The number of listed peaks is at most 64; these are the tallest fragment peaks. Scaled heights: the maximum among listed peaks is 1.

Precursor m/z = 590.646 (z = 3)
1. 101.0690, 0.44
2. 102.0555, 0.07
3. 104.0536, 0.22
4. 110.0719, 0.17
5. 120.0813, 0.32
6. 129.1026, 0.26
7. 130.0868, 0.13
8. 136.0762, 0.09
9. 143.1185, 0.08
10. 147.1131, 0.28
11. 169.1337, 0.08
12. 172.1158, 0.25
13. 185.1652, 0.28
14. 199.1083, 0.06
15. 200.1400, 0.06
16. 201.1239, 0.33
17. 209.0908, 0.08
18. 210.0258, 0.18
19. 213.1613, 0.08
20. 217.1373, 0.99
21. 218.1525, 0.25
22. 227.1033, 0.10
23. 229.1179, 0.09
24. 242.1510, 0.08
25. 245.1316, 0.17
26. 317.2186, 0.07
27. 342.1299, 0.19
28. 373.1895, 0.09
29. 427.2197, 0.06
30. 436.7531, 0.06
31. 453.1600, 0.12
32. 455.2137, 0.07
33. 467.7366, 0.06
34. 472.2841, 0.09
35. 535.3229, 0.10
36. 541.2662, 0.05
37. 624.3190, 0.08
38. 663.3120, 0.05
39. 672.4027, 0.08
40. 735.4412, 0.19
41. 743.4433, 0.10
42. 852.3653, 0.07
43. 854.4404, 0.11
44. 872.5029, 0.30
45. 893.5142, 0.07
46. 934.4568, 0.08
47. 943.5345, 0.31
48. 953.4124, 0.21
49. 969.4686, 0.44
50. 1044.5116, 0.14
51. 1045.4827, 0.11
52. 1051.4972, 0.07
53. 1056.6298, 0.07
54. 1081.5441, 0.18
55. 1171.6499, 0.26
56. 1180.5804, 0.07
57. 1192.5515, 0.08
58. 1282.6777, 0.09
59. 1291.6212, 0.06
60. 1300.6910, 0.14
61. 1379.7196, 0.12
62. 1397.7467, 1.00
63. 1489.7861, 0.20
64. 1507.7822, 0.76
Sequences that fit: {"MIQPEDIAHTVAFVAK": "99%"}
Mods: none
Chemical formula: C80H128N20O23S
Monoisotopic mass: 1768.9182 Da
Share of listed intensity explained: 65%
Bond coverage: 12 of 15
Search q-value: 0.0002
Organism: Acanthamoeba castellanii
Precursor neutral mass: 1768.916 Da
Ion assignments: 147.1131 is y1; 218.1525 is y2; 317.2186 is y3; 535.3229 is y5; 735.4412 is y7; 872.5029 is y8; 436.7531 is y8++; 943.5345 is y9; 1056.6298 is y10; 1171.6499 is y11; 1300.6910 is y12; 1397.7467 is y13; 245.1316 is b2; 373.1895 is b3; 129.1026 is y1-H2O; 130.0868 is y1-NH3; 200.1400 is y2-H2O; 201.1239 is y2-NH3; 1282.6777 is y12-H2O; 1379.7196 is y13-H2O; 1507.7822 is y14-H2O; 217.1373 is a2; 199.1083 is PE-CO internal; 209.0908 is PE-H2O internal; 227.1033 is PE internal; 229.1179 is DI internal; 242.1510 is IQ internal; 342.1299 is PED internal; 455.2137 is PEDI internal; 663.3120 is PEDIAH internal; 102.0555 is Imm-E; 104.0536 is Imm-M; 110.0719 is Imm-H; 120.0813 is Imm-F

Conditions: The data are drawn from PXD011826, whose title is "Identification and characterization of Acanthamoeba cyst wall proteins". Origin (species): Acanthamoeba castellanii str. Neff. Recorded for this sample: strain: Neff; material: purified mature cyst walls. The enzyme used for digestion was trypsin.